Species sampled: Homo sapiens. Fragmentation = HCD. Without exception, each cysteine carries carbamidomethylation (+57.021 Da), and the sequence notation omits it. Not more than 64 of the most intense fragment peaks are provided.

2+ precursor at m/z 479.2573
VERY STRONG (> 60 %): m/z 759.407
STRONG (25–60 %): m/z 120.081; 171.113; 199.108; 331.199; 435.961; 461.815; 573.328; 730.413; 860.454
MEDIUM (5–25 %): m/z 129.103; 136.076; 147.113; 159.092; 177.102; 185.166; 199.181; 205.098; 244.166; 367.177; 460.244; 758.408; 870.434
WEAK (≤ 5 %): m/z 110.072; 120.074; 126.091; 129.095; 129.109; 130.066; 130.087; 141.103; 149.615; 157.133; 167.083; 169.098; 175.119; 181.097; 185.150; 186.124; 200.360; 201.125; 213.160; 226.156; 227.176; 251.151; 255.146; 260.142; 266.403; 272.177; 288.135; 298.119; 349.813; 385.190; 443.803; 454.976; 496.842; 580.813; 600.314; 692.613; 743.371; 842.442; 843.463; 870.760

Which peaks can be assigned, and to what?
147.11 y1, 244.17 y2, 331.20 y3, 460.24 y4, 573.33 y5, 759.41 y6, 860.45 y7, 199.11 b2, 385.19 b3, 129.10 y1-H2O, 130.09 y1-NH3, 226.16 y2-H2O, 842.44 y7-H2O, 181.10 b2-H2O, 367.18 b3-H2O, 171.11 a2, 260.14 internal TW-CO, 288.14 internal TW, 159.09 imm W

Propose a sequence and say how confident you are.
1) PTWIESPK (confident)

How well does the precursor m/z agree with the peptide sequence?
theoretical_mz=479.2556; error=+3.5 ppm.